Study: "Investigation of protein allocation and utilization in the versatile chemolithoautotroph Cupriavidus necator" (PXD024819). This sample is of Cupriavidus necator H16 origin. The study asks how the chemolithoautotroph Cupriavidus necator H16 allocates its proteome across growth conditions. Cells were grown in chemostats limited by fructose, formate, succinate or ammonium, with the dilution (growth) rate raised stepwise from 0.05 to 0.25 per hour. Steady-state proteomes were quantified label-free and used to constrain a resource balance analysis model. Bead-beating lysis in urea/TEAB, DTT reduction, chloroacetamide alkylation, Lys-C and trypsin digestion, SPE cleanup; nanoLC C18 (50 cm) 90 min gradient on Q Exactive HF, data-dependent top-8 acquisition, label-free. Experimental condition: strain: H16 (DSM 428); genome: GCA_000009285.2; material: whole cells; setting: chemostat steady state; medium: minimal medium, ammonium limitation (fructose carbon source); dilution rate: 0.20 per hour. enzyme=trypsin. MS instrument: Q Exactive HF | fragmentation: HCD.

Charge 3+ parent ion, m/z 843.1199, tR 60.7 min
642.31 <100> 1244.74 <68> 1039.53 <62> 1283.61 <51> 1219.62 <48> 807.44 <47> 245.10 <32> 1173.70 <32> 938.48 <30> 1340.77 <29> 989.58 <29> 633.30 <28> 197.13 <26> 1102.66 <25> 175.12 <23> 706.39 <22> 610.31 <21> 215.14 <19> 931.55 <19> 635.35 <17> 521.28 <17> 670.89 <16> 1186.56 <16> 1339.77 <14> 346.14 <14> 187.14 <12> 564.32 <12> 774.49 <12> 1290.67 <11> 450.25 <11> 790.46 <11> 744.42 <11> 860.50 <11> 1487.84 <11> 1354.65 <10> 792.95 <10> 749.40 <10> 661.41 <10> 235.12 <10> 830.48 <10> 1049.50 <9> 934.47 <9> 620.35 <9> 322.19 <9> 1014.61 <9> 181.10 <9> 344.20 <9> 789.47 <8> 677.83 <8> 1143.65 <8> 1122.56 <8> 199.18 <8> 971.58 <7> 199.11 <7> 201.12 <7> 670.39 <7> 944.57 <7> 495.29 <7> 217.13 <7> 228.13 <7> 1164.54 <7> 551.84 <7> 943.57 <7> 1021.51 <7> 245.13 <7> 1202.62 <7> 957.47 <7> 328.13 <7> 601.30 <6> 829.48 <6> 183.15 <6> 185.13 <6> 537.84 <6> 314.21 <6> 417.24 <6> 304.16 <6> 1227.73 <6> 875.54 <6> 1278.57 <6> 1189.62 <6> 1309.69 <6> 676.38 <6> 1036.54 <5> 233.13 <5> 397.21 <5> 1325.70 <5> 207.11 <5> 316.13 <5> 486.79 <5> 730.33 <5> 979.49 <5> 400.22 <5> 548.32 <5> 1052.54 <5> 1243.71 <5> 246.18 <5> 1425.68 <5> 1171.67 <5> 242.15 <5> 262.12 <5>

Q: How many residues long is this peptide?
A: Length: 23 residues.

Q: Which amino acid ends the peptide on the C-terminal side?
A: Arginine, symbol R.

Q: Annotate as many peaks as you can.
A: [(175.12, "y1"), (304.16, "y2"), (417.24, "y3"), (564.32, "y4"), (635.35, "y5"), (706.39, "y6"), (807.44, "y7"), (938.48, "y8"), (1039.53, "y9"), (1186.56, "y10"), (1283.61, "y11"), (642.31, "y11^2"), (1354.65, "y12"), (677.83, "y12^2"), (1425.68, "y13"), (215.14, "b2"), (314.21, "b3"), (548.32, "b5"), (661.41, "b6"), (774.49, "b7"), (875.54, "b8"), (989.58, "b9"), (495.29, "b9^2"), (1102.66, "b10"), (551.84, "b10^2"), (1173.70, "b11"), (1244.74, "b12"), (400.22, "y3-17"), (1021.51, "y9-18"), (1122.56, "y10-64"), (1219.62, "y11-64"), (610.31, "y11-64^2"), (633.30, "y11-18^2"), (197.13, "b2-18"), (971.58, "b9-18"), (187.14, "a2"), (185.13, "int LA"), (228.13, "int NL"), (235.12, "int PH"), (245.10, "int PM[+15.9949]"), (328.13, "int PM[+15.9949]T-18"), (346.14, "int PM[+15.9949]T"), (676.38, "int PHLLTN")]

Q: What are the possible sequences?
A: TLVPHLLTNLAAPM[+15.9949]TMTAAFLER
Confidence in the match: high

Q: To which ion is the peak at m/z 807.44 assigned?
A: That's y7 at m/z 807.44, in other words the last 7 residues (TAAFLER), charge 1+.

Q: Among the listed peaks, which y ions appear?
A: y1, y2, y3, y4, y5, y6, y7, y8, y9, y10, y11, y12 and y13.

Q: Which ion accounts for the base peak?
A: That's y11^2 at m/z 642.31, in other words the last 11 residues (PMTMTAAFLER), charge 2+.